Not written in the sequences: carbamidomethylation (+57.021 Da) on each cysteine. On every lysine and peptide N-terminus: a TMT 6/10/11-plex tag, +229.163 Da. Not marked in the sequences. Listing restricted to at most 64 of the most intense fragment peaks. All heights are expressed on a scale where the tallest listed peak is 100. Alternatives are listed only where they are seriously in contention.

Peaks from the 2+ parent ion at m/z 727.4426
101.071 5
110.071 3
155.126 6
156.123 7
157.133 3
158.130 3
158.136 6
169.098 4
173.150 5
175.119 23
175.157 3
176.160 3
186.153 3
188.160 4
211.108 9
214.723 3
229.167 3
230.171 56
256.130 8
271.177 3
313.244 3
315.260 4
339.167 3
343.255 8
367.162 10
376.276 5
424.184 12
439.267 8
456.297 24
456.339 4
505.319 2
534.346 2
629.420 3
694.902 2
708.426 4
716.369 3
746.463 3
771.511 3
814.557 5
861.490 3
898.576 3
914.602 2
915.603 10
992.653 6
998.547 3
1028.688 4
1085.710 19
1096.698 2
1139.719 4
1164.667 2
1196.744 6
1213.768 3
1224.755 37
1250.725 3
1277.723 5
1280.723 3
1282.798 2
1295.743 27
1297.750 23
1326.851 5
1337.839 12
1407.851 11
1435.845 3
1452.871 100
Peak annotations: 376.276 y1 +K; 505.319 y2 +E; 746.463 y4 +QI; 861.490 y5 +D; 998.547 y6 +H; 343.255 b1 +L; 456.339 b2 +L; 708.426 b4 +HD; 315.260 a1; 101.071 immonium Q; 110.071 immonium H; 230.171 tag ion
Peptide call: LLHDQIEK, 90%
Mass error: +0.0 ppm
Share of listed intensity explained: 18%
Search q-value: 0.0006
Protein's organism: Homo sapiens
Neutral mass: 1452.871 Da
Order not shown by the fragments: Q5-I6

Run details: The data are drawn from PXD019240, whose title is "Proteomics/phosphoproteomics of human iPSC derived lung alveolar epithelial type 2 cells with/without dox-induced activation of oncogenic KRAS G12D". Species of origin: Homo sapiens. Sample conditions: strain: iPSC line with NKX2-1 GFP and SFTPC tdTomato reporters; material: iPSC-derived alveolar epithelial type 2 cells; genotype: doxycycline-inducible KRAS G12D in AAVS1; extract: whole proteome; tmt mix: doxycycline vs vehicle. The digest was prepared with trypsin. MS/MS acquired on Q Exactive HF-X. These are deconvoluted peaks, so an ion of higher charge, the precursor included, can appear at its 1+ m/z.